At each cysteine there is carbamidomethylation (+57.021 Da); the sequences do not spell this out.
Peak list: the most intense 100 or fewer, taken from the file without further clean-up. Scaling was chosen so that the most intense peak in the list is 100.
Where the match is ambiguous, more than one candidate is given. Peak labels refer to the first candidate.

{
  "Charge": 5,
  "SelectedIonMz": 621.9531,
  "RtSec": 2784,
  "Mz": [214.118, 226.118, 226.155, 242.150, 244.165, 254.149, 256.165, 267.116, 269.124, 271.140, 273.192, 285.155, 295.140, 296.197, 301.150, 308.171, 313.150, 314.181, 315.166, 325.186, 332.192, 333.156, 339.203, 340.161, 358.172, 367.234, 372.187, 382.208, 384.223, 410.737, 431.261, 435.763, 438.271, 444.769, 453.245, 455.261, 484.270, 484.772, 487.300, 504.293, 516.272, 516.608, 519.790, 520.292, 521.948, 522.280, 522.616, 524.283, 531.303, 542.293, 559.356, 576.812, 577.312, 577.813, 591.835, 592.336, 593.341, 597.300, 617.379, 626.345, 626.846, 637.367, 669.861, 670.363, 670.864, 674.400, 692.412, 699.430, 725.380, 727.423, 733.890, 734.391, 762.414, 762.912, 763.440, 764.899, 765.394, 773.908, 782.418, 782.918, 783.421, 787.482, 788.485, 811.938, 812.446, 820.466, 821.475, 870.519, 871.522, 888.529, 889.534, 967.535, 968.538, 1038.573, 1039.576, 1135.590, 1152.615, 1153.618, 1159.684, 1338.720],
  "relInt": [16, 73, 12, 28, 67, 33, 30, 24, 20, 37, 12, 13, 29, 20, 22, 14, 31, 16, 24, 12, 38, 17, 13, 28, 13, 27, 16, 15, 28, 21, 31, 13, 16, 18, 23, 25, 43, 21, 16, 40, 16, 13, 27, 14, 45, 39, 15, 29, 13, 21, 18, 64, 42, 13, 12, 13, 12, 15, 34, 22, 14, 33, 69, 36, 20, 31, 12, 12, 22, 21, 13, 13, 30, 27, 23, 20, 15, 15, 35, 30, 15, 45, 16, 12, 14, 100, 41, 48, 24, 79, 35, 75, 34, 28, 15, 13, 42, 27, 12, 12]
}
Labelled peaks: 332.192: y_3 +QGK; 431.261: y_4 +V; 559.356: y_5 +K; 763.440: y_7 +GF; 820.466: y_8 +G; 410.737: y_8^2; 967.535: y_9 +F; 484.270: y_9^2; 1038.573: y_10 +A; 519.790: y_10^2; 1152.615: y_11 +N; 576.812: y_11^2; 626.345: y_12^2 +V; 1338.720: y_13 +S; 669.861: y_13^2; 733.890: y_14^2 +Q; 782.418: y_15^2 +P; 521.948: y_15^3; 256.165: b_3 +AIA; 384.223: b_4 +Q; 455.261: b_5 +A; 542.293: b_6 +S; 314.181: y_3-H2O; 315.166: y_3-NH3; 1135.590: y_11-NH3; 725.380: y_14-NH3^2; 773.908: y_15-NH3^2; 524.283: b_6-H2O; 637.367: b_7-H2O; 214.118: VN internal; 226.118: PQ internal; 271.140: AQA internal; 285.155: VNA internal; 295.140: PQS-H2O internal; 296.197: PVV internal; 301.150: SVN internal; 308.171: VAH internal; 313.150: PQS internal; 333.156: NAF internal; 358.172: AQAS internal; 367.234: PVVA internal; 372.187: SVNA internal; 504.293: PVVAH internal; 597.300: PQSVNA internal; 617.379: PVVAHL internal; 484.772: y_9^2 13C; 520.292: y_10^2 13C; 522.280: y_15^3 13C; 522.616: y_15^3 13C2; 577.312: y_11^2 13C; 577.813: y_11^2 13C2; 626.846: y_12^2 13C; 670.363: y_13^2 13C; 670.864: y_13^2 13C2; 734.391: y_14^2 13C; 782.918: y_15^2 13C; 783.421: y_15^2 13C2; 821.475: y_8 13C; 968.538: y_9 13C; 1039.576: y_10 13C; 1153.618: y_11 13C
Proposed sequence: AIAQASIPVVAHLGLTPQSVNAFGGFKVQGK
ID confidence: 99%
Modified residues: none
Chemical formula: C142H229N39O39
Mass error: +5.0 ppm
Explained intensity: 67%
Bond coverage: 16 of 30
Source protein: 3-methyl-2-oxobutanoate hydroxymethyltransferase (panB, C7GCJ1)
Location: 128-158
Measured neutral mass: 3104.729 Da
Residues whose order the peaks leave open: A1-A3, I7-T16, G25-F26, Q29-K31

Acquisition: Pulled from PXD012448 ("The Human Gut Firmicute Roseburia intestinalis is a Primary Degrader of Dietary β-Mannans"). This sample is of Roseburia intestinalis L1-82 origin. Sample details: strain: L1-82; genome: PRJNA30005; medium: YCFA with 0.5% glucose; time: mid-exponential phase. The digesting enzyme was trypsin. Acquisition: HCD on Q Exactive.